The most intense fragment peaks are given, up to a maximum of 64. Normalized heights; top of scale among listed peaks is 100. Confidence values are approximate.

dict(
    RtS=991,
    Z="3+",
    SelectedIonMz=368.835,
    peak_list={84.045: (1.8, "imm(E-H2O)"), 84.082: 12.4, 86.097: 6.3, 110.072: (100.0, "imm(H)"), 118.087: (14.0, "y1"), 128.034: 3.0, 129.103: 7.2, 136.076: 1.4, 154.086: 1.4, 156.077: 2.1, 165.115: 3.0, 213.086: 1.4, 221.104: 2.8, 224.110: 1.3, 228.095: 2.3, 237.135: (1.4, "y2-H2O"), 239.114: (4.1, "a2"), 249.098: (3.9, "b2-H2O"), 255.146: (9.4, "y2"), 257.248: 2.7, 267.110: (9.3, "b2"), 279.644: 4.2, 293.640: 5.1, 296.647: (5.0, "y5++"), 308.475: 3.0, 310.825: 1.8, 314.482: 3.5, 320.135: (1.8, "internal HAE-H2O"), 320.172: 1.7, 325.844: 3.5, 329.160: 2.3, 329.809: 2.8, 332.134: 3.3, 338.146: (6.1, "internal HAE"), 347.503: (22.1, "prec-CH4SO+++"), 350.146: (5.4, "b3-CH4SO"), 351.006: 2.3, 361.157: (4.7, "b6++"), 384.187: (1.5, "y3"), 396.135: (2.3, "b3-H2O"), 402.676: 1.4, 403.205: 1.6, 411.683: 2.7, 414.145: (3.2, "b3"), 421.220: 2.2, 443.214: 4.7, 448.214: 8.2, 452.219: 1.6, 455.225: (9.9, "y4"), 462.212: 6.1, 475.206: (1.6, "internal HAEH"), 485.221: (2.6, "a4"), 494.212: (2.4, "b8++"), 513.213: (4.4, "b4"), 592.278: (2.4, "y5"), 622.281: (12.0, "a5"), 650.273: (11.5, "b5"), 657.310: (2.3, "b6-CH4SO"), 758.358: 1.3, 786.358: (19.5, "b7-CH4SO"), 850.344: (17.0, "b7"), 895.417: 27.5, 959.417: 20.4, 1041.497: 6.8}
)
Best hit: HEM[Oxidation]VHAEHV (almost certain, 99%)
Elemental formula: C46H69N15O15S | Matched intensity: 63% | From protein: Aspartyl/asparaginyl beta-hydroxylase (ASPH, Q12797) | Neutral mass: 1103.483 Da | Residues whose order the peaks leave open: H1-E2

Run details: The biological material was derived from Homo sapiens. Sample details: extract: MHC class I immunoprecipitated peptides. No enzymatic digestion preceded the measurement of these peptides. The measurements were made on orbitrap.